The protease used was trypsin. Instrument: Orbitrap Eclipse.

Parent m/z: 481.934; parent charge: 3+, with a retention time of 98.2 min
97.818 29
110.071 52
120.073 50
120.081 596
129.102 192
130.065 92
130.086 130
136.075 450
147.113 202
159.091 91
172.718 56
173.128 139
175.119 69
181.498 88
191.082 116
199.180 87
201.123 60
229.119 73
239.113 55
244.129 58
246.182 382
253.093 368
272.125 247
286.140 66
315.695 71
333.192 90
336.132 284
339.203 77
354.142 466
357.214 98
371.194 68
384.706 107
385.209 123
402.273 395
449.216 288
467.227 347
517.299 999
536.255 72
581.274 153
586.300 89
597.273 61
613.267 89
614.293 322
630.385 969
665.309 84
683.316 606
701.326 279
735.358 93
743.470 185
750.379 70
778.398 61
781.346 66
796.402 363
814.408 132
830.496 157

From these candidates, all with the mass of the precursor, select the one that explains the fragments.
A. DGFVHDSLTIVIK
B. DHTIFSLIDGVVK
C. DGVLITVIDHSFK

The answer is B.

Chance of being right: 0.99
Annotated peaks:
y1+ 147.113
y2+ 246.182
y3++ 173.128
y4+ 402.273
y5+ 517.299
y6+ 630.385
y6++ 315.695
y7+ 743.470
y8+ 830.496
b2+ 253.093
b3+ 354.142
b4+ 467.227
b5+ 614.293
b6+ 701.326
b7+ 814.408
y1-H2O+ 129.102
y1-NH3+ 130.086
b3-H2O+ 336.132
b4-H2O+ 449.216
b6-H2O+ 683.316
b7-H2O+ 796.402
a5+ 586.300
internal-SL 201.123
internal-ID 229.119
internal-HT 239.113
internal-DGV 272.125
internal-IDG 286.140
internal-DGVV 371.194
internal-IDGV 385.209
imm H 110.071
imm F 120.081